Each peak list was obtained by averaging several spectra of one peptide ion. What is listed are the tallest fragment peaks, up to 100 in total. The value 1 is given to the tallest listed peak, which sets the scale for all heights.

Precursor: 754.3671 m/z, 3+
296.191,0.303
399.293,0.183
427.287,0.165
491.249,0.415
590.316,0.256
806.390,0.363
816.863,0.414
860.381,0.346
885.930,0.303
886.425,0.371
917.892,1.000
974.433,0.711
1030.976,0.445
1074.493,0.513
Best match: ISLIDSPGHIDFC(+57.02)SEVSSAAR, very likely
Modifications: carbamidomethylation on C13 | Molecular formula: C96H153N27O34S | Calculated monoisotopic mass: 2260.0794 Da | Explained intensity: 88% | Order taken from the database: P7-C13, S14-E15, S17-R21
Assignments:
491.249 y5
590.316 y6
806.390 y8
816.863 y15^2
860.381 y16^2
917.892 y17^2
974.433 y18^2
1030.976 y19^2
1074.493 y20^2
427.287 b4
296.191 b3-18
399.293 a4

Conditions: Organism of origin: Zea mays. Peptides were fragmented with CID.